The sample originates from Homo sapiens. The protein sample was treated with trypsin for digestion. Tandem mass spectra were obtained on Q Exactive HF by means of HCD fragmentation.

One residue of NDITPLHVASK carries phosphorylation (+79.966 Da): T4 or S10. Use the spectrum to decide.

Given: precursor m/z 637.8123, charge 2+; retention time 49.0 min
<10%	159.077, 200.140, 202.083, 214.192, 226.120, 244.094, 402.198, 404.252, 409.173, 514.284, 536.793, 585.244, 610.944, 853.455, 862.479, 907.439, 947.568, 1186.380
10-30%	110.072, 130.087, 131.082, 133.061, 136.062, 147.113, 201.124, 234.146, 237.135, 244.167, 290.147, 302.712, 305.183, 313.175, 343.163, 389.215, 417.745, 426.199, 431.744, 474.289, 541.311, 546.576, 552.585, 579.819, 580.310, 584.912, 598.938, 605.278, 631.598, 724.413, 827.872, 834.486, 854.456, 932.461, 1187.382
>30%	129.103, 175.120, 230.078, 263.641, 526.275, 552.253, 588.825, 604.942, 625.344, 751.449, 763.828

The modified site is T4, giving NDIT[Phospho]PLHVASK. On the basis of y2 at 234.146, y3 at 305.183 and y7 at 751.449, the site that fits is T4, not S10.

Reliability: 99%
Fragment matches:
  147.113 y1
  234.146 y2
  305.183 y3
  404.252 y4
  541.311 y5
  751.449 y7
  932.461 y8
  230.078 b2
  343.163 b3
  129.103 y1-H2O
  130.087 y1-NH3
  834.486 y8-H3PO4
  417.745 y8-H3PO4²⁺
  947.568 y9-H3PO4
  474.289 y9-H3PO4²⁺
  426.199 b4-H3PO4
  202.083 a2
  588.825 precursor-H3PO4²⁺
  110.072 H immonium